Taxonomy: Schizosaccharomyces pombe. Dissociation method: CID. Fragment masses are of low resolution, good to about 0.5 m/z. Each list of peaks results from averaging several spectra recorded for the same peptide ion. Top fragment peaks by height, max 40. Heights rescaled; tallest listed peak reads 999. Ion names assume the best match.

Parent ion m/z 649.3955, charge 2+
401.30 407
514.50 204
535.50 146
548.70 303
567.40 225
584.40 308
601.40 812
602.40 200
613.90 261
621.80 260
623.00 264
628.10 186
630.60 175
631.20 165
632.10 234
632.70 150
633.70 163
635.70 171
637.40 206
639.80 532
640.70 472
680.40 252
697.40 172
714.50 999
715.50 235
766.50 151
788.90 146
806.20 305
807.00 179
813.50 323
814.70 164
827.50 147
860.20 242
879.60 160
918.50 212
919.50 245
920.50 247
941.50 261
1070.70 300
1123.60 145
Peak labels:
401.30  y3
514.50  y4
584.40  b5
601.40  y5
602.40  y5 isotope
680.40  b6-NH3
697.40  b6
714.50  y6
715.50  y6 isotope
766.50  b7-H2O
813.50  y7
879.60  b8-H2O
941.50  y8
1070.70  y9
1123.60  b10
Top hit: LNEQVISIILR - 99%
Mods: none
Theoretical neutral mass: 1296.7765 Da
Intensity explained: 46%
Backbone bonds with an ion: 8 of 10
Species: Schizosaccharomyces pombe